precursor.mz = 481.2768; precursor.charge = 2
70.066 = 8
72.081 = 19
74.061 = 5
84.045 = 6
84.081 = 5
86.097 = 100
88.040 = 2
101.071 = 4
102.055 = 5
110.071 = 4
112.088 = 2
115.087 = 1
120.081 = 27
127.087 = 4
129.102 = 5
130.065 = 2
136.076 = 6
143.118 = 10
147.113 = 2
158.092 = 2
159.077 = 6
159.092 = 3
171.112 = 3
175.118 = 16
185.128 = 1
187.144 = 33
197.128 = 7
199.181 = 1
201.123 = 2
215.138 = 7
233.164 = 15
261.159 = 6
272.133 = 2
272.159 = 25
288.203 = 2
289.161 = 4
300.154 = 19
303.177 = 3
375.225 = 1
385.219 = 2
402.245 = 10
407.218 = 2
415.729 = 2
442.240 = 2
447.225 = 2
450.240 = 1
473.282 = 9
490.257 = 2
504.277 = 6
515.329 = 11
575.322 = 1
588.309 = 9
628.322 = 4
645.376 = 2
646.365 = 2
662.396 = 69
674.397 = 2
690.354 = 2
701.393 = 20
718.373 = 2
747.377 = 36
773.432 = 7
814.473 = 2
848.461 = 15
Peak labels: y1+ +R (175.118); y2+ +N (289.161); y3+ +I (402.245); y4+ +I (515.329); y5+ +F (662.396); y6+ +E[+57.0215] (848.461); b2+ +LE[+57.0215] (300.154); b3+ +F (447.225); y1-NH3+ (158.092); y2-NH3+ (272.133); y3-NH3+ (385.219); y5-NH3+ (645.376); y6-H2O++ (415.729); a2+ (272.159); int. FI-CO (233.164); int. FI (261.159); imm L/I (86.097); imm R-NH3 (112.088); imm F (120.081)
First choice: LE[+57.0215]FIINR
Chance of being right: 0.70
Competing matches: [+57.0215]-LEFIINR [0.20]
Same sequence; the site is what is uncertain.
Species: Pseudomonas aeruginosa
Neutral mass: 960.539 Da

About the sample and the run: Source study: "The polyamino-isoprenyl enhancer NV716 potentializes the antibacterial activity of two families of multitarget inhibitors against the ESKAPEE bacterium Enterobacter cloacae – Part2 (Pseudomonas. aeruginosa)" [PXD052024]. Sample from Pseudomonas aeruginosa BWHPSA046. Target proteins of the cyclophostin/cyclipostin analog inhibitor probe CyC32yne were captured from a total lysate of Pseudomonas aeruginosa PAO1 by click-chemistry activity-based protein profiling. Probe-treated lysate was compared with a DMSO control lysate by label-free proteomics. Recorded for this sample: strain: PAO1; material: total cell lysate; extract: streptavidin enrichment of desthiobiotin-clicked proteins. The digesting enzyme was trypsin. The peptides were measured on Q Exactive Plus. Peaks come from MaxQuant's processed lists, in which most multiply charged fragments are given as 1+.